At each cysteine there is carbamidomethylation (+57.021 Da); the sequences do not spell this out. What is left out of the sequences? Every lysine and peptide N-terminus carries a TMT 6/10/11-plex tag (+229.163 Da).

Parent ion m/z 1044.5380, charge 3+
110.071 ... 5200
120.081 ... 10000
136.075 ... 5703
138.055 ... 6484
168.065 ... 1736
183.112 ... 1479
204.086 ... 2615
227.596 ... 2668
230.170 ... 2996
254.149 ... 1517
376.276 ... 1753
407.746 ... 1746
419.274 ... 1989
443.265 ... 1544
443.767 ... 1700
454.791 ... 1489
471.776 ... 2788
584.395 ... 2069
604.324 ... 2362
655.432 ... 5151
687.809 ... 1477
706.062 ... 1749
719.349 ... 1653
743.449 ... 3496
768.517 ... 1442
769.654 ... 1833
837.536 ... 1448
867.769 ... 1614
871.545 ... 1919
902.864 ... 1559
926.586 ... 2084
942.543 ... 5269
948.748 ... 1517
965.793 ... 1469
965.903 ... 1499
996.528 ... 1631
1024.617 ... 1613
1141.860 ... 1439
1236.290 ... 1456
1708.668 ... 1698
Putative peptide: AGLLALSALTFAGLCYFNYHDVGICR - low
Measured neutral mass: 3130.592 Da
Fragment matches: imm H 110.071; imm F 120.081; imm Y 136.075; cleaved tag 230.170; b4 584.395; y5 604.324; b5 655.432; y6 719.349; b6 768.517; b7-H2O 837.536; b8 926.586

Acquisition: The sample was obtained from Mus musculus. The sample: strain: C57BL/6N; sex: male and female mixed in TMT set. Protease for the digest: trypsin. MS instrument: Orbitrap Exploris 240 | fragmentation: HCD.